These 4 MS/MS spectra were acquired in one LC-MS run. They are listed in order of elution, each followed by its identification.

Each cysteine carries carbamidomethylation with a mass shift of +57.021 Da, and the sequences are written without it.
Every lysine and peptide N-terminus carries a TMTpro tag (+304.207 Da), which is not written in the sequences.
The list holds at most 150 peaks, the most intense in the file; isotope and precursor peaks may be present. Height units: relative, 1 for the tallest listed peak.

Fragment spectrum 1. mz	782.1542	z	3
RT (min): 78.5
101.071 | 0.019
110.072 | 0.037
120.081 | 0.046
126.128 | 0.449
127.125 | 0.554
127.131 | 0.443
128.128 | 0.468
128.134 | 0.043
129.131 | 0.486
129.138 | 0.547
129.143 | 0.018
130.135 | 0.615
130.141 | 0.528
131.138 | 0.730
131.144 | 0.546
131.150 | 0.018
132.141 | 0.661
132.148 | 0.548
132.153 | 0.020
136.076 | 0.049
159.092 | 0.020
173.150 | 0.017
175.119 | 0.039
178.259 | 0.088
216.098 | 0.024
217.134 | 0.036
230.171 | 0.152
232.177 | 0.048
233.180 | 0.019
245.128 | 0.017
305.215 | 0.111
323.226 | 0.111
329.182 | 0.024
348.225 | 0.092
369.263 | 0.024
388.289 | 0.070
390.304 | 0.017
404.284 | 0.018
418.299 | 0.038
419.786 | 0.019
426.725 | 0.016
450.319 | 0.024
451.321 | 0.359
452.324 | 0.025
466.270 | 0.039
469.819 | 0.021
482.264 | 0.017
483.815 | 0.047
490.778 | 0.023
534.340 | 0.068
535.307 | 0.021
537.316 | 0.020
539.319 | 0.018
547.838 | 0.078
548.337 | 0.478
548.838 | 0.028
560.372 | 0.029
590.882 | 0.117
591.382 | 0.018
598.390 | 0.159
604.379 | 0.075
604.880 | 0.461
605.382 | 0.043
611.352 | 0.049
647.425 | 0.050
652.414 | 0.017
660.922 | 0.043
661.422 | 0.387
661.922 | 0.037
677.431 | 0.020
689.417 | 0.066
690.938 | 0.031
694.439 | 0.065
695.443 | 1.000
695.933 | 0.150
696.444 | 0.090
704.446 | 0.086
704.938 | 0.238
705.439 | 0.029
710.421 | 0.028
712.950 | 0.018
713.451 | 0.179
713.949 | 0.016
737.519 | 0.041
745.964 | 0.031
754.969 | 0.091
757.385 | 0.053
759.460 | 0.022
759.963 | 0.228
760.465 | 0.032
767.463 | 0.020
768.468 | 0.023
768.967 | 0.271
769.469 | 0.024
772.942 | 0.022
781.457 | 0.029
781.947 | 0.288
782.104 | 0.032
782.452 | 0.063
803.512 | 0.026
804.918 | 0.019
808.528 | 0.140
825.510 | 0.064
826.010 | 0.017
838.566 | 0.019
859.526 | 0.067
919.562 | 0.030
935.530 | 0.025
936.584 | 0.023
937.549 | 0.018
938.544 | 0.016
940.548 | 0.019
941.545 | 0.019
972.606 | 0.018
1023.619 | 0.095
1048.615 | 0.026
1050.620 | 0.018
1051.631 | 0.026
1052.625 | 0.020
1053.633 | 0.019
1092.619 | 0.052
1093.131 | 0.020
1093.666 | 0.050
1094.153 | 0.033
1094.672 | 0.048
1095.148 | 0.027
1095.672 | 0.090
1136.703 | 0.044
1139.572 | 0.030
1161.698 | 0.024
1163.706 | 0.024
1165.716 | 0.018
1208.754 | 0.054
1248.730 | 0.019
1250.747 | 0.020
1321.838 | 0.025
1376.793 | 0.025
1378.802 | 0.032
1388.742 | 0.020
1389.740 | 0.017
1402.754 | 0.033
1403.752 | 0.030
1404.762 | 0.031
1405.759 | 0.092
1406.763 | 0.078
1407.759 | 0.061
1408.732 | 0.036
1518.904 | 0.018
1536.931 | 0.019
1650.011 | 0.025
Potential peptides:
- KTQEILSQLPFK (confidence 99%)
Mods: only the fixed ones
Explained intensity: 76%
Protein: Glutaredoxin-1 (Glrx, Q9QUH0)
Protein's organism: Mus musculus
Measured neutral mass: 2343.441 Da
Fragment ions:
  451.321 y1
  598.390 y2
  695.443 y3
  348.225 y3++
  808.528 y4
  936.584 y5
  1023.619 y6
  1136.703 y7
  737.519 b1
  369.263 b1++
  838.566 b2
  419.786 b2++
  483.815 b3++
  1095.672 b4
  548.337 b4++
  1208.754 b5
  604.880 b5++
  1321.838 b6
  661.422 b6++
  704.938 b7++
  1536.931 b8
  768.967 b8++
  1650.011 b9
  825.510 b9++
  677.431 y3-H2O
  919.562 y5-NH3
  652.414 b6-H2O++
  695.933 b7-H2O++
  1518.904 b8-H2O
  759.963 b8-H2O++
  216.098 int SQ
  217.134 int PF-CO
  245.128 int PF
  329.182 int LSQ
  101.071 imm Q
  120.081 imm F
  305.215 intact tag
  126.128 reporter ion
  127.125 reporter ion
  127.131 reporter ion
  128.128 reporter ion
  128.134 reporter ion
  129.131 reporter ion
  129.138 reporter ion
  129.143 reporter ion
  130.135 reporter ion
  130.141 reporter ion
  131.138 reporter ion
  131.144 reporter ion
  131.150 reporter ion
  132.141 reporter ion
  132.148 reporter ion
  132.153 reporter ion
  452.324 y1 M+1
  548.838 b4++ M+1
  605.382 b5++ M+1
  661.922 b6++ M+1
  696.444 y3 M+1
  705.439 b7++ M+1
  760.465 b8-H2O++ M+1
  769.469 b8++ M+1
  826.010 b9++ M+1

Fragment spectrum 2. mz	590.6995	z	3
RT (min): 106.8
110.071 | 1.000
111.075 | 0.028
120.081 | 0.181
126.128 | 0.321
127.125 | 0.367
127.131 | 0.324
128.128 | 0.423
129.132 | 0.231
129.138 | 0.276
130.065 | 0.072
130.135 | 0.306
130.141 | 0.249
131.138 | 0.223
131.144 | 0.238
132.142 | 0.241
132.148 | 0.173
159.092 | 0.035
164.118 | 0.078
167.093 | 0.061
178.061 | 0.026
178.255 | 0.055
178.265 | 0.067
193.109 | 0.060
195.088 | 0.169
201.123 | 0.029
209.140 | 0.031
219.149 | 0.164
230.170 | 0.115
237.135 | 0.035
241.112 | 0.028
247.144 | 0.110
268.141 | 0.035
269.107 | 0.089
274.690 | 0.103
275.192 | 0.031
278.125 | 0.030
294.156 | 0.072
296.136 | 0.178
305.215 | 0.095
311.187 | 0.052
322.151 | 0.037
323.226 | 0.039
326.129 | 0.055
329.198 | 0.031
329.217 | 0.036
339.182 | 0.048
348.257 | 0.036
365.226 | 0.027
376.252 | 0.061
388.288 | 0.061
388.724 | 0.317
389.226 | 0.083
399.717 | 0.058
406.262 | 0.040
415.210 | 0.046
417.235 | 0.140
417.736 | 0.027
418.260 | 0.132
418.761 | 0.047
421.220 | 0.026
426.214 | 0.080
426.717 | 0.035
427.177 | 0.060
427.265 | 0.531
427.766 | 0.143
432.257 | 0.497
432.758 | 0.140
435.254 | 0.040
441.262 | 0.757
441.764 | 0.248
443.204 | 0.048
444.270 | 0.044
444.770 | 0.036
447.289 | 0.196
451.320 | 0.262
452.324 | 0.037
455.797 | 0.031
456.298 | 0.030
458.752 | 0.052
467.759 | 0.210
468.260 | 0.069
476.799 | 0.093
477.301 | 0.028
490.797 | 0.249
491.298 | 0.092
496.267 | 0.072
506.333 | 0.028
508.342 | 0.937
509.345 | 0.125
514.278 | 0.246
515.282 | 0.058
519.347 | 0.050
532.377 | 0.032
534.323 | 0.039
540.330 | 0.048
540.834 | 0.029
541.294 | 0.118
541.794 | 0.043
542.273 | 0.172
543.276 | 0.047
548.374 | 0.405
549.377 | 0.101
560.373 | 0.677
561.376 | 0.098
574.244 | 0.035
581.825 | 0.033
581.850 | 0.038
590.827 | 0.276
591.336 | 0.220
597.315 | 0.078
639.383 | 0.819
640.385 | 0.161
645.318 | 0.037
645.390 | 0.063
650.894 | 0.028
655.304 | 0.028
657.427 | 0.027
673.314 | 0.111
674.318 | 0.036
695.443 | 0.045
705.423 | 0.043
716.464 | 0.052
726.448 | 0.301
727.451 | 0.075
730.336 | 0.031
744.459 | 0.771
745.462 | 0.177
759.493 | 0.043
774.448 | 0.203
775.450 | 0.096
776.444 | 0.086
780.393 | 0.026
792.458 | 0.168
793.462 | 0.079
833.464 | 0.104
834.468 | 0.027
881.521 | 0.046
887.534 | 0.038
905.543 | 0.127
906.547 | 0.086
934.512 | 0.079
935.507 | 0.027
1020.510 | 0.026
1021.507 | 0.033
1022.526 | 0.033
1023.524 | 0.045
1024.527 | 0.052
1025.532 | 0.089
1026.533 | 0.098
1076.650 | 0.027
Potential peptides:
- TLWSLVAFPK (confidence 90%)
Mods: only the fixed ones
Explained intensity: 28%
Protein: Cullin-5 (Cul5, Q9D5V5)
Protein's organism: Mus musculus
Measured neutral mass: 1769.077 Da
Fragment ions:
  451.320 y1
  548.374 y2
  274.690 y2++
  695.443 y3
  406.262 b1
  519.347 b2
  705.423 b3
  792.458 b4
  905.543 b5
  774.448 b4-H2O
  887.534 b5-H2O
  120.081 imm F
  159.092 imm W
  305.215 intact tag
  126.128 reporter ion
  127.125 reporter ion
  127.131 reporter ion
  128.128 reporter ion
  129.132 reporter ion
  129.138 reporter ion
  130.135 reporter ion
  130.141 reporter ion
  131.138 reporter ion
  131.144 reporter ion
  132.142 reporter ion
  132.148 reporter ion
  275.192 y2++ M+1
  452.324 y1 M+1
  549.377 y2 M+1
  775.450 b4-H2O M+1
  793.462 b4 M+1
  906.547 b5 M+1

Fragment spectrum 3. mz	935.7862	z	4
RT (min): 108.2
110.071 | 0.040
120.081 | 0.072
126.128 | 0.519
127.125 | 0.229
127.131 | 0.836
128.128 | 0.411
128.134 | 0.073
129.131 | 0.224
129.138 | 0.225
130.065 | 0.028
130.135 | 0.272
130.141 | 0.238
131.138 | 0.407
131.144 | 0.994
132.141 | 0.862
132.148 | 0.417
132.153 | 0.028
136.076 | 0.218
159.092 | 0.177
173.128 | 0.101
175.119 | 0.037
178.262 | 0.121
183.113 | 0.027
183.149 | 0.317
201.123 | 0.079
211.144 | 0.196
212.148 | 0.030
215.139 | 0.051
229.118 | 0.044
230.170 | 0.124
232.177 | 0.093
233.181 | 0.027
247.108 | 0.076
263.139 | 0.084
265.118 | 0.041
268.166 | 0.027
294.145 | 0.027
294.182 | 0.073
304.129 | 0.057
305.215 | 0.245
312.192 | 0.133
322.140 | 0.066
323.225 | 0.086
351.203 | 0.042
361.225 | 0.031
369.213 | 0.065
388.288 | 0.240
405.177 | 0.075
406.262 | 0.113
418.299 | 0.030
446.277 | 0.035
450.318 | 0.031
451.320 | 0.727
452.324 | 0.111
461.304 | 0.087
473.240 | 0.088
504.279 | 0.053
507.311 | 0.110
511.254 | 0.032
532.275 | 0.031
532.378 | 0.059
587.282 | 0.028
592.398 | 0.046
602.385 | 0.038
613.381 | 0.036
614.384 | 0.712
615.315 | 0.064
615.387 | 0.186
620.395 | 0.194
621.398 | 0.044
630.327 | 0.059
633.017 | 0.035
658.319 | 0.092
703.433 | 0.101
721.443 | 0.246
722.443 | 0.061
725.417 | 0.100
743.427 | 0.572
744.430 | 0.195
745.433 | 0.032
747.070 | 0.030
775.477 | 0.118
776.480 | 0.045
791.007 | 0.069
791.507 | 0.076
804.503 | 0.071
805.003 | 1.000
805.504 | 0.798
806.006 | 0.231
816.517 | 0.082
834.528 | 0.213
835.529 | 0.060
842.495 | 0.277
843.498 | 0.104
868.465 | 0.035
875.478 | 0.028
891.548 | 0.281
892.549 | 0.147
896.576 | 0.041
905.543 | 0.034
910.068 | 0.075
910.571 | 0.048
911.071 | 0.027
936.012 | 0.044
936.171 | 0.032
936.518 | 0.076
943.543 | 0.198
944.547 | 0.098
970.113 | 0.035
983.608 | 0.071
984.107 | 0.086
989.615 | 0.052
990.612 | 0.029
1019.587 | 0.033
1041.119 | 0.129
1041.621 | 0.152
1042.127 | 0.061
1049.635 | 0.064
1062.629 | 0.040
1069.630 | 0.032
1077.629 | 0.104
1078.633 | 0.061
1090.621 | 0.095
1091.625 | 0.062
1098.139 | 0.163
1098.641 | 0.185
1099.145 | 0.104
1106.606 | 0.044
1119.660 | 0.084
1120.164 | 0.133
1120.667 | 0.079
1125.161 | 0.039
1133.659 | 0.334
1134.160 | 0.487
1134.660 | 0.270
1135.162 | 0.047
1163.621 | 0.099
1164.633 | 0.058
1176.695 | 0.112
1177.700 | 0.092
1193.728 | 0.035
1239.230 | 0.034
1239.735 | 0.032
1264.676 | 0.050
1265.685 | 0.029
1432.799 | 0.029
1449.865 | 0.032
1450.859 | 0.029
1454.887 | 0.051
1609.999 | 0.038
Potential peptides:
- TTITIGWVKPLFDGGAPITGYTVEYK (confidence 99%)
Mods: only the fixed ones
Explained intensity: 85%
Protein: Titin (Ttn, A2ASS6)
Protein's organism: Mus musculus
Measured neutral mass: 3739.116 Da
Fragment ions:
  451.320 y1
  614.384 y2
  743.427 y3
  842.495 y4
  943.543 y5
  1106.606 y6
  1163.621 y7
  1264.676 y8
  406.262 b1
  507.311 b2
  620.395 b3
  721.443 b4
  834.528 b5
  891.548 b6
  1077.629 b7
  1176.695 b8
  805.003 b9++
  910.068 b11++
  983.608 b12++
  1041.119 b13++
  1069.630 b14++
  1098.139 b15++
  1133.659 b16++
  725.417 y3-H2O
  602.385 b3-H2O
  703.433 b4-H2O
  816.517 b5-H2O
  592.398 a3
  1049.635 a7
  173.128 int TV-CO
  183.113 int TV-H2O
  183.149 int PL-CO
  201.123 int TV
  211.144 int PL
  215.139 int TI
  229.118 int VE
  247.108 int YT-H2O
  265.118 int YT
  294.182 int PIT-H2O
  304.129 int TGY-H2O
  312.192 int PIT
  322.140 int TGY
  369.213 int PITG
  473.240 int PLFD
  532.275 int PITGY
  532.378 int VK
  587.282 int PLFDGG
  775.477 int GWVK
  120.081 imm F
  136.076 imm Y
  159.092 imm W
  305.215 intact tag
  126.128 reporter ion
  127.125 reporter ion
  127.131 reporter ion
  128.128 reporter ion
  128.134 reporter ion
  129.131 reporter ion
  129.138 reporter ion
  130.135 reporter ion
  130.141 reporter ion
  131.138 reporter ion
  131.144 reporter ion
  132.141 reporter ion
  132.148 reporter ion
  132.153 reporter ion
  212.148 int PL M+1
  452.324 y1 M+1
  615.387 y2 M+1
  621.398 b3 M+1
  722.443 b4 M+1
  744.430 y3 M+1
  745.433 y3 M+2
  776.480 int GWVK M+1
  805.504 b9++ M+1
  806.006 b9++ M+2
  835.529 b5 M+1
  843.498 y4 M+1
  892.549 b6 M+1
  910.571 b11++ M+1
  911.071 b11++ M+2
  944.547 y5 M+1
  984.107 b12++ M+1
  1041.621 b13++ M+1
  1042.127 b13++ M+2
  1078.633 b7 M+1
  1098.641 b15++ M+1
  1099.145 b15++ M+2
  1134.160 b16++ M+1
  1134.660 b16++ M+2
  1135.162 b16++ M+3
  1164.633 y7 M+1
  1177.700 b8 M+1
  1265.685 y8 M+1

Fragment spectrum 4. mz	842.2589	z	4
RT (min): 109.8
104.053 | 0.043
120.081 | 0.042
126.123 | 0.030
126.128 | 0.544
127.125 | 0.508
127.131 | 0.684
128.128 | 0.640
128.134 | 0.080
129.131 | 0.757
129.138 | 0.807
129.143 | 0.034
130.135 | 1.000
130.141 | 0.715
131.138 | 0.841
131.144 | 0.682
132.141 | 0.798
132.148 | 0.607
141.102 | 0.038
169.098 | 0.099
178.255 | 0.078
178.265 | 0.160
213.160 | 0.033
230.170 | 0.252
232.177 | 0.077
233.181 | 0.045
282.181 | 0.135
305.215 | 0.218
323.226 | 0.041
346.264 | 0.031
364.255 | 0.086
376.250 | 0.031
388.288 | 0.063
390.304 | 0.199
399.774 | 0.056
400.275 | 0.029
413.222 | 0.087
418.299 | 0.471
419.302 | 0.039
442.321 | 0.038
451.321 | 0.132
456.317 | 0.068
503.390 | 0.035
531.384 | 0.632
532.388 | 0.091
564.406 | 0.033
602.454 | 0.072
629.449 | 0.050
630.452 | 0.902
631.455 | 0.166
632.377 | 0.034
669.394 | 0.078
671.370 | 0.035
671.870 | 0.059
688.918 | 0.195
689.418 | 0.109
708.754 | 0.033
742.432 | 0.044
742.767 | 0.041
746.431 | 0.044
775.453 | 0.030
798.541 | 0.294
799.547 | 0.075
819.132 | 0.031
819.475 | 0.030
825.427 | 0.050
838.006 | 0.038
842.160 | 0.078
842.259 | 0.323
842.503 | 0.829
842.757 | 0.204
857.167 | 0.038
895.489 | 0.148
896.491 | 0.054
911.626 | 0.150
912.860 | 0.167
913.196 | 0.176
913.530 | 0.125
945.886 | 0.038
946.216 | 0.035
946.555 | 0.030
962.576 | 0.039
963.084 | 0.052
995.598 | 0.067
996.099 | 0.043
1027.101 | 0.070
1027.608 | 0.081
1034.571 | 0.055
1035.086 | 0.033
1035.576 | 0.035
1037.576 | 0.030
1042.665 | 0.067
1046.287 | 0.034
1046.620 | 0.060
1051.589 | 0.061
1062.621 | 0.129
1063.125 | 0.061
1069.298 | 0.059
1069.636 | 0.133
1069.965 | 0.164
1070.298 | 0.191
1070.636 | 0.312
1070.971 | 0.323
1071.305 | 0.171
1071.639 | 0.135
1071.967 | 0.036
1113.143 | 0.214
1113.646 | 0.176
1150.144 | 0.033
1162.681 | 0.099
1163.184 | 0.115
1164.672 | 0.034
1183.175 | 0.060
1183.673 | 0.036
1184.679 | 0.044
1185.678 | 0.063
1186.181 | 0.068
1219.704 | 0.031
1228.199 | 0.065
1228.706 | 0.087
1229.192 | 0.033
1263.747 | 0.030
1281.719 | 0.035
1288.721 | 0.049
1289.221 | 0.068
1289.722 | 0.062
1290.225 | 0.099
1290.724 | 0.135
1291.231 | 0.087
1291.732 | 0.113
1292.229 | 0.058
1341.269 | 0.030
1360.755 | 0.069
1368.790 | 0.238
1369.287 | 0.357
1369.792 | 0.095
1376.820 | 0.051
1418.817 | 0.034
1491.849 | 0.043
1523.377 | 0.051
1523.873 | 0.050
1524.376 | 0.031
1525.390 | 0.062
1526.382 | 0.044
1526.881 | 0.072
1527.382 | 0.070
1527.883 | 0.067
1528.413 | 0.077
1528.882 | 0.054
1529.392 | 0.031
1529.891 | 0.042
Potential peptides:
- ILVPALMVTAEKDIVLRPEMSK (confidence 99%)
Mods: only the fixed ones
Explained intensity: 78%
Protein: Bifunctional epoxide hydrolase 2 (Ephx2, P34914)
Protein's organism: Mus musculus
Measured neutral mass: 3365.006 Da
Fragment ions:
  451.321 y1
  669.394 y3
  895.489 y5
  1051.589 y6
  1164.672 y7
  1263.747 y8
  632.377 y8++
  1376.820 y9
  688.918 y9++
  1491.849 y10
  746.431 y10++
  962.576 y11++
  1027.101 y12++
  1062.621 y13++
  708.754 y13+++
  1113.143 y14++
  742.432 y14+++
  1162.681 y15++
  775.453 y15+++
  1228.199 y16++
  819.132 y16+++
  1368.790 y19++
  912.860 y19+++
  945.886 y20+++
  418.299 b1
  531.384 b2
  630.452 b3
  798.541 b5
  911.626 b6
  1042.665 b7
  995.598 b13++
  1034.571 y6-NH3
  390.304 a1
  503.390 a2
  602.454 a3
  838.006 precursor-NH3++++
  842.259 precursor++++
  141.102 int PA-CO
  169.098 int PA
  213.160 int LV
  282.181 int PAL
  413.222 int PALM
  104.053 imm M
  305.215 intact tag
  126.123 reporter ion
  126.128 reporter ion
  127.125 reporter ion
  127.131 reporter ion
  128.128 reporter ion
  128.134 reporter ion
  129.131 reporter ion
  129.138 reporter ion
  129.143 reporter ion
  130.135 reporter ion
  130.141 reporter ion
  131.138 reporter ion
  131.144 reporter ion
  132.141 reporter ion
  132.148 reporter ion
  419.302 b1 M+1
  532.388 b2 M+1
  631.455 b3 M+1
  689.418 y9++ M+1
  742.767 y14+++ M+1
  799.547 b5 M+1
  842.503 precursor++++ M+1
  842.757 precursor++++ M+2
  896.491 y5 M+1
  913.196 y19+++ M+1
  913.530 y19+++ M+2
  946.216 y20+++ M+1
  946.555 y20+++ M+2
  963.084 y11++ M+1
  996.099 b13++ M+1
  1027.608 y12++ M+1
  1035.576 y6-NH3 M+1
  1063.125 y13++ M+1
  1113.646 y14++ M+1
  1163.184 y15++ M+1
  1228.706 y16++ M+1
  1369.287 y19++ M+1
  1369.792 y19++ M+2

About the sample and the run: The sample derives from Mus musculus. Experimental condition: material: heart. The sample was digested using trypsin. These are HCD spectra acquired on Orbitrap Fusion Lumos.